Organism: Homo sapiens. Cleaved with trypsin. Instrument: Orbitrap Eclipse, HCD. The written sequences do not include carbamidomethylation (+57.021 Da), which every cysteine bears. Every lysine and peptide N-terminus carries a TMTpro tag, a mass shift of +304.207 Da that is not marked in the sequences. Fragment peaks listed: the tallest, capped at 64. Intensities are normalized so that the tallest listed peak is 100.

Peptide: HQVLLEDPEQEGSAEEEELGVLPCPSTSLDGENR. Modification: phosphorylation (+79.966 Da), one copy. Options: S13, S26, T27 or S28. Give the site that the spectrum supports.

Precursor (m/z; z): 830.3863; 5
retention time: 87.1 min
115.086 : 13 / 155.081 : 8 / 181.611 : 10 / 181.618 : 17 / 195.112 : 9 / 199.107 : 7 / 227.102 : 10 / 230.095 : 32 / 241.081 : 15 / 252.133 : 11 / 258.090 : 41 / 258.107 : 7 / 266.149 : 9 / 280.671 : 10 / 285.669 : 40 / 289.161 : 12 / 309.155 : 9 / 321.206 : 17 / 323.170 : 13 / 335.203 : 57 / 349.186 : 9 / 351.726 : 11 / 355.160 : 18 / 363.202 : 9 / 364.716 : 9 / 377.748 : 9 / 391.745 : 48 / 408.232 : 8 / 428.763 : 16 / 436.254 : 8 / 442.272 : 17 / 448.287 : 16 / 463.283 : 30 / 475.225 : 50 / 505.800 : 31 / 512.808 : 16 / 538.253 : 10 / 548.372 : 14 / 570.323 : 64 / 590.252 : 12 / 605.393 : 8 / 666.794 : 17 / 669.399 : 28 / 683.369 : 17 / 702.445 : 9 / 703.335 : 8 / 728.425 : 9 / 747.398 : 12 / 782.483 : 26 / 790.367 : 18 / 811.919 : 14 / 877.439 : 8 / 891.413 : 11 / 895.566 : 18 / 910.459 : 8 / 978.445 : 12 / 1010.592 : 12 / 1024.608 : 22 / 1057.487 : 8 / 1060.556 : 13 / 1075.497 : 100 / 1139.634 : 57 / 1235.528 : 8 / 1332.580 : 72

It is on S13, making the peptide HQVLLEDPEQEGS[Phospho]AEEEELGVLPCPSTSLDGENR. Putting the modification on S13 matches y12 2+ at 666.794, y10 at 1075.497 and y12 at 1332.580; putting it on S26 does not. A fit to y12 2+ at 666.794, y10 at 1075.497 and y12 at 1332.580 is obtained with S13 and not with T27. Fits S13, not S28: y7 at 790.367, y10 at 1075.497 and y12 at 1332.580.

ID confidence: 0.99
What each peak is: 199.107 is int(PE-CO) | 227.102 is int(PE) | 230.095 is int(PC-CO) | 258.090 is int(PC) | 258.107 is int(EQ) | 285.669 is b2 2+ | 289.161 is y2 | 335.203 is b3 2+ | 355.160 is int(PEQ) | 391.745 is b4 2+ | 442.272 is b1 | 448.287 is b5 2+ | 475.225 is y4 | 512.808 is b6 2+ | 538.253 is y10 2+ | 590.252 is y5 | 666.794 is y12 2+ | 669.399 is b3 | 683.369 is b9 2+ | 703.335 is y6 | 747.398 is b10 2+ | 782.483 is b4 | 790.367 is y7 | 811.919 is b11 2+ | 891.413 is y8 | 895.566 is b5 | 910.459 is b14-H3PO4 2+ | 978.445 is y9 | 1024.608 is b6 | 1057.487 is y10-H2O | 1075.497 is y10 | 1139.634 is b7 | 1235.528 is y11 | 1332.580 is y12